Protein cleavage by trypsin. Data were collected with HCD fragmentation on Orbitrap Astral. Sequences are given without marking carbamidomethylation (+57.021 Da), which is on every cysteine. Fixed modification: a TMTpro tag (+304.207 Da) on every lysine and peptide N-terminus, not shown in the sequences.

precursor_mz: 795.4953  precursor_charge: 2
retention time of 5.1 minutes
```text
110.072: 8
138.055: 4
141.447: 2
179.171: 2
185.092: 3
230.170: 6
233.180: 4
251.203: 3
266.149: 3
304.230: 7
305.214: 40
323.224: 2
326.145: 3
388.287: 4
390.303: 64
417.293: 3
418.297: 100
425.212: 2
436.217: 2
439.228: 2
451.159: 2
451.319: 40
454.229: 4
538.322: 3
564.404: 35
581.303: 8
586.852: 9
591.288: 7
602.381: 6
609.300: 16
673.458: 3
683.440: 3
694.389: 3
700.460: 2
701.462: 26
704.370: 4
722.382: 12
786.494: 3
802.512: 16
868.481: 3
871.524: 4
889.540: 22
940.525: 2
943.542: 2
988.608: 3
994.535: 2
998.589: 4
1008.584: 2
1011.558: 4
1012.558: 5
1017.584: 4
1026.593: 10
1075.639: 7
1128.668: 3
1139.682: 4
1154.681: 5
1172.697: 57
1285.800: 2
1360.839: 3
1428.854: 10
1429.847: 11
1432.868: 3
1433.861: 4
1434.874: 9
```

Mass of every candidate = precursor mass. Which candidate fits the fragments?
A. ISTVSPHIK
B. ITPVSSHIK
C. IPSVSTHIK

C.

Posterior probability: 0.99
Assigned peaks:
110.072 → Imm-H
185.092 → internal PS
305.214 → tag ion
326.145 → internal STH
390.303 → a1
418.297 → b1
425.212 → internal VSTH
439.228 → internal STHI
451.319 → y1
538.322 → y7 2+
564.404 → y2
586.852 → y8 2+
602.381 → b3
609.300 → internal PSVSTH
673.458 → a4
683.440 → b4-H2O
701.462 → b4
786.494 → p-H2O 2+
802.512 → y4
871.524 → b6-H2O
889.540 → b6
988.608 → y6
998.589 → a7
1008.584 → b7-H2O
1026.593 → b7
1075.639 → y7
1139.682 → b8
1154.681 → y8-H2O
1172.697 → y8